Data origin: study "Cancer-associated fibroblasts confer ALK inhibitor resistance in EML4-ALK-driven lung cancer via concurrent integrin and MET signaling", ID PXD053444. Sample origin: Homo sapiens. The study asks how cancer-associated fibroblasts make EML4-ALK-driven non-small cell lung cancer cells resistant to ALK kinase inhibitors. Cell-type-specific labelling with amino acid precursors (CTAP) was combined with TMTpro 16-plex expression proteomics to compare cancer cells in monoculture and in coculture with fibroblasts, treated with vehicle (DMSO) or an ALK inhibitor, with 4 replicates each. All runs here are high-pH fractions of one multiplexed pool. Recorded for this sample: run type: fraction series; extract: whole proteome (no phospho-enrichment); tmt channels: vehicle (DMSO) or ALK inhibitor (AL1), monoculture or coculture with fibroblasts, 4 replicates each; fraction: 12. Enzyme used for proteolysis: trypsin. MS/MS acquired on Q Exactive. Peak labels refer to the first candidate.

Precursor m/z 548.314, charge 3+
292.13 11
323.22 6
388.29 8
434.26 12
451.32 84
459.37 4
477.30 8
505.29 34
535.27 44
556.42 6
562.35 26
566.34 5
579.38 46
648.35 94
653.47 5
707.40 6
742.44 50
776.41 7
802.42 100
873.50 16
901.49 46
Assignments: 451.32 -> y1+ | 579.38 -> y2+ | 742.44 -> y3+ | 535.27 -> b2+ | 648.35 -> b3+ | 802.42 -> b5+ | 901.49 -> b6+ | 562.35 -> y2-NH3+ | 873.50 -> a6+ | 292.13 -> internal YQ
Proposed sequence: [+304.2071]-DDLPGVYQK[+304.2071] - secure
Molecular formula: C62[13C]14H121N13[15N]4O22
Calculated monoisotopic mass: 1641.9223 Da
Explained intensity: 84%
Backbone bonds with an ion: 6 of 8
Precursor neutral mass: 1641.920 Da
Residues whose order the peaks leave open: D1-D2, P4-G5